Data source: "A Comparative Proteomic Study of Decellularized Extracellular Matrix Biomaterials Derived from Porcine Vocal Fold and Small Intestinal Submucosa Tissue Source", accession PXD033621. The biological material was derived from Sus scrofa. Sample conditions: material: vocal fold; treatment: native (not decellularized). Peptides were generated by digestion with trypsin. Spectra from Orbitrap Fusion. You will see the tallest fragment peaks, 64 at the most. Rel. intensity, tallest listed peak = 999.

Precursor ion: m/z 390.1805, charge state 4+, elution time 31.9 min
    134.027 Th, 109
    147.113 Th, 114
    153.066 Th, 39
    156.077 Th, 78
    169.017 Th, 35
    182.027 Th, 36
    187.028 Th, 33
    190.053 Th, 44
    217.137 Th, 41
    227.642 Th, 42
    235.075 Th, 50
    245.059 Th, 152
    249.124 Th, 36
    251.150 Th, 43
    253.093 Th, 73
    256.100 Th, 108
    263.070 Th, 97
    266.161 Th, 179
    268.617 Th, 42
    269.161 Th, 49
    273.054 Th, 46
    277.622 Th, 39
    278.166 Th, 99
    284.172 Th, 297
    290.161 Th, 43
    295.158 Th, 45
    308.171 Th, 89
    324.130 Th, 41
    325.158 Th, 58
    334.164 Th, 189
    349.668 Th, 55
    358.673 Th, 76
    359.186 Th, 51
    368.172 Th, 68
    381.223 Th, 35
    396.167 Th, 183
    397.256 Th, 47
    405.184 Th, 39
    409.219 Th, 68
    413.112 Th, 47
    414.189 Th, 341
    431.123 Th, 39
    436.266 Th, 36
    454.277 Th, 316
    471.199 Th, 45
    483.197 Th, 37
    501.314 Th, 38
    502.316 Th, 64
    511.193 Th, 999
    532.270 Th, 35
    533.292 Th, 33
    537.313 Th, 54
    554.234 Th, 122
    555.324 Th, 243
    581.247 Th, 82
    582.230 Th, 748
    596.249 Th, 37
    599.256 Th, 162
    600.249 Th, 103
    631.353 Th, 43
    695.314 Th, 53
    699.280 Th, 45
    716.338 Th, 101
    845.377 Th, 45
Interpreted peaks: y1 at 147.113, y2 at 284.172, y3 at 397.256, y4 at 454.277, y4++ at 227.642, y5 at 555.324, y5++ at 278.166, y6 at 716.338, y6++ at 358.673, y7 at 845.377, b12+++ at 471.199, y2-H2O at 266.161, y4-H2O at 436.266, y5-H2O at 537.313, y5-H2O++ at 269.161, y6-H2O++ at 349.668, y7-H2O++ at 414.189, b3-H2O at 396.167, b4-H2O at 511.193, b4-H2O++ at 256.100, b5-H2O at 582.230, b6-H2O at 695.314, a2 at 249.124, C[Carboxymethyl]T-CO internal at 235.075, C[Carboxymethyl]T-H2O internal at 245.059, IH internal at 251.150, HD internal at 253.093, C[Carboxymethyl]T internal at 263.070, GIH internal at 308.171, HDA internal at 324.130, TGIH internal at 409.219
Ranked matches:
* EFHDAIEC[Carboxymethyl]TGIHK, probability 0.99
Mods: carboxymethylation on C8 | Molecular formula: C67H100N18O23S | Calculated monoisotopic mass: 1556.6929 Da | Precursor mass error: -0.0 ppm | Bond coverage: 7 of 12 | Observed mass: 1556.693 Da | Order taken from the database: E1-I6